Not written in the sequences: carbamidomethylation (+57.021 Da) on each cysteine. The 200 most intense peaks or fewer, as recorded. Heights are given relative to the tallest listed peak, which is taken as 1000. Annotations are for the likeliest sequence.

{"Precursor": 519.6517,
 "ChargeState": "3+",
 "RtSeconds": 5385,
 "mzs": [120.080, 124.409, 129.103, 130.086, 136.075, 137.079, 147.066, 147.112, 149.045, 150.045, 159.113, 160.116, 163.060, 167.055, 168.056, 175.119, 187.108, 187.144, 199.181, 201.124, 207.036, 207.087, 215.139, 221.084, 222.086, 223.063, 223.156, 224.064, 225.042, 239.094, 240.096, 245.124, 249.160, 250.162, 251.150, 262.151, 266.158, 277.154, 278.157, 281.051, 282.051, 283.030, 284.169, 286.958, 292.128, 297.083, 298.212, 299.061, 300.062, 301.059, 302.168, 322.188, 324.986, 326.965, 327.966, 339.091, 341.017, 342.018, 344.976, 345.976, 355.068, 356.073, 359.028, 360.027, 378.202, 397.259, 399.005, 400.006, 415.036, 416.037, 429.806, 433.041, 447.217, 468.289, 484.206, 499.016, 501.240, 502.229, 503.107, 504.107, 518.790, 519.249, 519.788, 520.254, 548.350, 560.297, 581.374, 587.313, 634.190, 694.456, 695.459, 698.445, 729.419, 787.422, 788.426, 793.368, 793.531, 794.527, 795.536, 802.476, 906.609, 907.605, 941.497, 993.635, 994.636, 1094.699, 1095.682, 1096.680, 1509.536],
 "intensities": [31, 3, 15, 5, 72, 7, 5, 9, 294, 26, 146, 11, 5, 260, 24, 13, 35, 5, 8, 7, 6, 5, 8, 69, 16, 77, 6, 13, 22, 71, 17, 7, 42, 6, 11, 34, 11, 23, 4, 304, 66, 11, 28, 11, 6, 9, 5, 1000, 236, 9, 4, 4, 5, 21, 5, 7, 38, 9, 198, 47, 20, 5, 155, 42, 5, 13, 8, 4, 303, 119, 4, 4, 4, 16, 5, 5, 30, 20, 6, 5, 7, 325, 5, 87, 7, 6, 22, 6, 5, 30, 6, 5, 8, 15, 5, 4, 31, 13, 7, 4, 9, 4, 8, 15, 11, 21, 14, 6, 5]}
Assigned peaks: 147.112 [y1], 284.169 [y2], 397.259 [y3], 468.289 [y4], 581.374 [y5], 694.456 [y6], 793.531 [y7], 906.609 [y8], 993.635 [y9], 1094.699 [y10], 187.108 [b2], 129.103 [y1-18], 130.086 [y1-17], 266.158 [y2-18], 159.113 [a2], 136.075 [imm(Y)], 137.079 [imm(Y) isotope], 160.116 [a2 isotope], 695.459 [y6 isotope], 907.605 [y8 isotope], 994.636 [y9 isotope]
Peptide: SVYLTSIVLIALHK
Match confidence: good
PTMs: none; Elemental formula: C74H125N17O19; Calculated monoisotopic mass: 1555.9338 Da; Mass error: -0.3 ppm; Matched intensity: 11%; Cleavages seen: 11 of 13; Precursor neutral mass: 1555.933 Da

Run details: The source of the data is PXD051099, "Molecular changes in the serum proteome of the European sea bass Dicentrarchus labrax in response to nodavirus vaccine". organism=Dicentrarchus labrax. The sample: material: blood serum. The peptides come from proteins digested with trypsin. The experiment used Orbitrap Exploris 480 as its mass spectrometer.